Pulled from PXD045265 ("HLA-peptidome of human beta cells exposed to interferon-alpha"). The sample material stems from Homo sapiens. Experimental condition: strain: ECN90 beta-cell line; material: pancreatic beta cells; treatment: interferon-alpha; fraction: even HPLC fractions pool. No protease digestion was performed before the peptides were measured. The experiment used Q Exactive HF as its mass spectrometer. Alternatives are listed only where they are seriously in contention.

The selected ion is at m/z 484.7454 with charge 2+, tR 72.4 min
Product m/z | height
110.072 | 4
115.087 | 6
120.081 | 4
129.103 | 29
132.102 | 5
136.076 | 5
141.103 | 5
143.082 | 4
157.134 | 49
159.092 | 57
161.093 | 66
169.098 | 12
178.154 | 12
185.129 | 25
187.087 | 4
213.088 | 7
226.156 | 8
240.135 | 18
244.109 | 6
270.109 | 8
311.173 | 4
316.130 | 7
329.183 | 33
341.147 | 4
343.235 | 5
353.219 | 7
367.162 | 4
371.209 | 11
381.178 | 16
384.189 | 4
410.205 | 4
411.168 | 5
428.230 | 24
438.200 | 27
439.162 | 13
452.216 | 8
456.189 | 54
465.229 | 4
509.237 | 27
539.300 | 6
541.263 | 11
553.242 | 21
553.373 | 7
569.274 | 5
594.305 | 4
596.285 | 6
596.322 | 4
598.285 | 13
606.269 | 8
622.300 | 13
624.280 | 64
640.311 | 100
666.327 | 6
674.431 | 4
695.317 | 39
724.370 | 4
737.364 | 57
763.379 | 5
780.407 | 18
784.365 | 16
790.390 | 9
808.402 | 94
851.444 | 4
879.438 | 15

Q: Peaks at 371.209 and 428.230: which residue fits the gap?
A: The two peaks differ by 57.021; this matches glycine (G), residue mass 57.021.

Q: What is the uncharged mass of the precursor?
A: 967.476 Da, from (m/z − 1.00728) × 2.

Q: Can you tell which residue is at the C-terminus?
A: A = alanine.

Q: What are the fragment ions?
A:
y2	161.09
y4	329.18
y6	541.26
y7	598.29
y8	784.37
b2	185.13
b3	371.21
b4	428.23
b6	640.31
b7	737.36
b8	808.40
b9	879.44
y2-H2O	143.08
y4-H2O	311.17
b6-H2O	622.30
b8-H2O	790.39
a2	157.13
a8	780.41
a9	851.44
internal PA-CO	141.10
internal PA	169.10
internal PD	213.09
internal PAA	240.14
internal WG	244.11
internal GPD	270.11
internal GPDP	367.16
internal PDPA	381.18
internal PDPAA	452.22
internal WGPD	456.19
Imm-W	159.09

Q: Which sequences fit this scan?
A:
#1 ALWGPDPAAA [99%]

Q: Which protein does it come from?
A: Insulin, isoform 2 (INS-IGF2, F8WCM5), residues 15 to 24; it is shared, with other genes numbering 1.

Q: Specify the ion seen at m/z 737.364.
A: m/z 737.364: b7, the first 7 residues (ALWGPDP), charge 1+.

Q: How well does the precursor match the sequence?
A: Using the theoretical m/z of 484.7454, one obtains an error of -0.1 ppm.

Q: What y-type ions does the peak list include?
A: y2, y4, y6, y7 and y8.